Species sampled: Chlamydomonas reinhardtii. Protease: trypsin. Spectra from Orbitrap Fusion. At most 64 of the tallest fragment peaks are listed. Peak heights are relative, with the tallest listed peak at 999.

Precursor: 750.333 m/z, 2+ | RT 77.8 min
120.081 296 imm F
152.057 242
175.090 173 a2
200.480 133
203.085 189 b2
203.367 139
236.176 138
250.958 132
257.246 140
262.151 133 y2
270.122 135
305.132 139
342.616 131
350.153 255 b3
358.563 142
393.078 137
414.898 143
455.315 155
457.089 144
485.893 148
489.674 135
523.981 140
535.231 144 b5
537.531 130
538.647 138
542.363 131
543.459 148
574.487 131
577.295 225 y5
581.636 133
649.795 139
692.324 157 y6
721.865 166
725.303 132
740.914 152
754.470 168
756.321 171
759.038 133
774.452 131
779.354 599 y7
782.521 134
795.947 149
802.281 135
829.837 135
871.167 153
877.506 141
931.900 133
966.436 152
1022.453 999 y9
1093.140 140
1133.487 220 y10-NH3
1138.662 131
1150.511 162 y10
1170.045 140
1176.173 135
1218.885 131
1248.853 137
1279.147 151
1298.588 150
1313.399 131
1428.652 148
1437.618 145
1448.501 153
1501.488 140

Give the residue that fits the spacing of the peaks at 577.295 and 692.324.
The interval measures 115.029 and matches aspartate (D), residue mass 115.027.

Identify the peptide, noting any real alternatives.
MAFQGWSDSEVSR
Confidence in the match: almost certain

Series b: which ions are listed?
b2, b3 and b5.

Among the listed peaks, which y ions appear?
y2, y5, y6, y7, y9 and y10.

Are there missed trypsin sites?
No missed sites.